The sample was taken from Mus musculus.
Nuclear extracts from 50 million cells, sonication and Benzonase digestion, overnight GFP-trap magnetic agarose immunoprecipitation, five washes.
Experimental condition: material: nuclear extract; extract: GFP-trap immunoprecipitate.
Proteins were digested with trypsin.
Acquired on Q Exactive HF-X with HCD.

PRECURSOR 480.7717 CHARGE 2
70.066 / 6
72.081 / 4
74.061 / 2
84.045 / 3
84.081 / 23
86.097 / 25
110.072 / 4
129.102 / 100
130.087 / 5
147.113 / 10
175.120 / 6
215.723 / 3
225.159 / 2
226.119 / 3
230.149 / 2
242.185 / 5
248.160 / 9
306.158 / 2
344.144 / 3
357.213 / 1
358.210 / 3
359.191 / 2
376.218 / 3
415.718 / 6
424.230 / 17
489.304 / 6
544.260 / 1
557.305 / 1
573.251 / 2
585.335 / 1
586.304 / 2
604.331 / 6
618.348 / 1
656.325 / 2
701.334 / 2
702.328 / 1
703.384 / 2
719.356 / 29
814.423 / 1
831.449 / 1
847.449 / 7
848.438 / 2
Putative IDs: {"LKDDIQTK": "near certain, 99%"}
Mods: none | Molecular formula: C41H73N11O15 | Calculated mass: 959.5288 Da | Mass error: +0.1 ppm | Intensity explained: 86% | Species: Mus musculus | Observed mass: 959.529 Da
Assignments: {"y1": 147.113, "y2": 248.160, "y3": 376.218, "y4": 489.304, "y5": 604.331, "y6": 719.356, "y7": 847.449, "y7^2+": 424.230, "b2": 242.185, "b3": 357.213, "b7": 814.423, "y1-18": 129.102, "y1-17": 130.087, "y2-18": 230.149, "y3-18": 358.210, "y3-17": 359.191, "y6-17": 702.328, "y7-17^2+": 415.718, "b2-17": 225.159, "internal DDI": 344.144, "Imm-T": 74.061, "Imm-Q-17": 84.045, "Imm-K-17": 84.081, "Imm-L/I": 86.097}